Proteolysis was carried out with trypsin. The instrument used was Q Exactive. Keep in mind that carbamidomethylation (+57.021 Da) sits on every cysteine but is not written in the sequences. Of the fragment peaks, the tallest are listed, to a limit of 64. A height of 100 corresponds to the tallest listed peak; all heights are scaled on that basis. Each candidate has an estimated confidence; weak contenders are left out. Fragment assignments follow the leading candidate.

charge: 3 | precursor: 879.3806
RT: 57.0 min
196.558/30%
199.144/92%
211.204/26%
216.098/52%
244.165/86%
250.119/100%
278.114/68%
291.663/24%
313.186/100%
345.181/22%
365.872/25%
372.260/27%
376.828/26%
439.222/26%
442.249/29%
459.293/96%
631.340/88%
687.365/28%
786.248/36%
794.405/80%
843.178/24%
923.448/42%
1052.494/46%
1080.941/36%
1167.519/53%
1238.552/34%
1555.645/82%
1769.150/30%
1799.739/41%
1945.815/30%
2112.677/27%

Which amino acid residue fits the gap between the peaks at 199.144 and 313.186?
Difference 114.042, in line with asparagine (N) (residue mass 114.043).

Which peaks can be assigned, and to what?
199.144 is b(2), 216.098 is internal-SQ, 244.165 is y(2), 250.119 is internal-NY-CO, 278.114 is internal-NY, 313.186 is b(3), 372.260 is y(3), 459.293 is y(4), 631.340 is y(6), 794.405 is y(7), 923.448 is y(8), 1052.494 is y(9), 1080.941 is y(19)++, 1167.519 is y(10), 1238.552 is y(11), 1555.645 is y(14)

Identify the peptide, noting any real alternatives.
{"VVNYSQFNESDDADEEYGDSKPK": "99%"}

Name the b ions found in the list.
b2 and b3.

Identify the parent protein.
Nuclear casein kinase and cyclin-dependent kinase substrate 1a (NUCKS1, A0A671VQ58), residues 10 to 32.